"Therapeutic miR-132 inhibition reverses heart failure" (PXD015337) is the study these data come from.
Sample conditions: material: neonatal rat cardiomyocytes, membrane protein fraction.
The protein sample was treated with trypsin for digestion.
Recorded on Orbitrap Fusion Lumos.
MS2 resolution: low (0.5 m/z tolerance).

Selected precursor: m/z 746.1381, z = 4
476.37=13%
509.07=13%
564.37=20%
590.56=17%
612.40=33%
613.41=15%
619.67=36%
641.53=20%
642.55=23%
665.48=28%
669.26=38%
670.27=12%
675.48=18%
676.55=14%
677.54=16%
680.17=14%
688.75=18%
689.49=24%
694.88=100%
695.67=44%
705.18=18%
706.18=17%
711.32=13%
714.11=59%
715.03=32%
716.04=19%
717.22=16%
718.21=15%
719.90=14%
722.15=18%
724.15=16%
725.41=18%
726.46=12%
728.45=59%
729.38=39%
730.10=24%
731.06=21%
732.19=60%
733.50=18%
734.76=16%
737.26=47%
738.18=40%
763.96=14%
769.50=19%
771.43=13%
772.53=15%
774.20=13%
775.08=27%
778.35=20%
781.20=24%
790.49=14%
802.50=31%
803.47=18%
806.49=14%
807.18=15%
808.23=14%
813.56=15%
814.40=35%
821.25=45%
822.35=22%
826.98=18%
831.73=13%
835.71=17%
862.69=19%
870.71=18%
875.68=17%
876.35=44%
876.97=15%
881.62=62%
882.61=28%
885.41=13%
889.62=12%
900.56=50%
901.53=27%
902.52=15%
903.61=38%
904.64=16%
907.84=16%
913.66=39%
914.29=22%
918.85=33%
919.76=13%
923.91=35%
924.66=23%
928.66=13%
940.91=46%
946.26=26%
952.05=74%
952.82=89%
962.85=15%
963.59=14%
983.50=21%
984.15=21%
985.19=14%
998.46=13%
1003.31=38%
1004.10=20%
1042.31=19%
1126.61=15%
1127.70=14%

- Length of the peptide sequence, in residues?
  25 residues in total.

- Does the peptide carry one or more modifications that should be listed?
  No, none to report.

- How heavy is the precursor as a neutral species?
  2980.523 Da, found by subtracting 1.00728 from the m/z and multiplying the difference by 4.

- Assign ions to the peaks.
  564.37 = y(4), 802.50 = y(6) +HT, 903.61 = y(7) +T, 714.11 = y(12) 2+, 821.25 = y(14) 2+ +DV, 928.66 = y(16) 2+ +SK, 619.67 = y(16) 3+, 694.88 = y(18) 3+ +PE, 913.66 = y(23) 3+, 952.05 = y(24) 3+ +D, 771.43 = b(6), 900.56 = b(7) +E, 1126.61 = b(9) +PE, 778.35 = b(13) 2+, 826.98 = b(14) 2+ +P, 862.69 = b(15) 2+ +A, 918.85 = b(16) 2+ +I, 983.50 = b(17) 2+ +E, 665.48 = y(5) or y(11) 2+, 803.47 = y(6) M+1, 901.53 = b(7) M+1, 904.64 = y(7) M+1

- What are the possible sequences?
  KDIWVEEPESKDVPAIEITHTFLER
How sure: almost certain